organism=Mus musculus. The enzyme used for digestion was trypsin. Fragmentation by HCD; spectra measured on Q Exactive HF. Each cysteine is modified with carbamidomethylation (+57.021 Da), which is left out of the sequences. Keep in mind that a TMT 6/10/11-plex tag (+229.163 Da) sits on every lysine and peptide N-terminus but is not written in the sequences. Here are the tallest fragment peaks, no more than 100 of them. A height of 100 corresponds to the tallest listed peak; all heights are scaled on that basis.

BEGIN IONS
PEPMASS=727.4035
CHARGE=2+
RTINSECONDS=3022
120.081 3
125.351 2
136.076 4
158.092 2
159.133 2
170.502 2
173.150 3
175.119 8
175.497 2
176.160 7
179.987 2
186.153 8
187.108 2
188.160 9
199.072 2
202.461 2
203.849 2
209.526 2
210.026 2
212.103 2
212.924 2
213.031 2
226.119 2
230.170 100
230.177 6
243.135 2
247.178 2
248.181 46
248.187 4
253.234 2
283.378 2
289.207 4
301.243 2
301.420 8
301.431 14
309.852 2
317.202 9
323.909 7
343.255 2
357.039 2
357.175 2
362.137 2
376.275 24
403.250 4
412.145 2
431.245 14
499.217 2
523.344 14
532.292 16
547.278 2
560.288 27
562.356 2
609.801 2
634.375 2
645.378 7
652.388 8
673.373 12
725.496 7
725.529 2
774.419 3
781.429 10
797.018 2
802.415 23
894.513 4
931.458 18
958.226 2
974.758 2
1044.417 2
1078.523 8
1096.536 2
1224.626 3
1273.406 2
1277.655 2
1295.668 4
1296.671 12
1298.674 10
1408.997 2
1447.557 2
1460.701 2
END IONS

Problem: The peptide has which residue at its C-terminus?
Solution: K = lysine.

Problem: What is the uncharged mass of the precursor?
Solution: 1452.792 Da [(m/z − 1.00728) × 2].

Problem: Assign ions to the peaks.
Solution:
  376.275 y1
  523.344 y2
  652.388 y3
  781.429 y4
  894.513 y5
  317.202 b1
  431.245 b2
  560.288 b3
  673.373 b4
  802.415 b5
  931.458 b6
  1078.523 b7
  634.375 y3-H2O
  289.207 a1
  403.250 a2
  532.292 a3
  645.378 a4
  774.419 a5
  357.175 internal NEL
  120.081 immonium F
  230.170 tag ion

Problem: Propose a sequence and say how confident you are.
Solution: SNELEEFK
Estimated confidence: very strong

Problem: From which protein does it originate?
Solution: Band 4.1-like protein 5 (Epb41l5, Q8BGS1), residues 488 to 495.

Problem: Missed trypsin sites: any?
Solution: None present.

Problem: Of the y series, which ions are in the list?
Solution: y1, y2, y3, y4 and y5.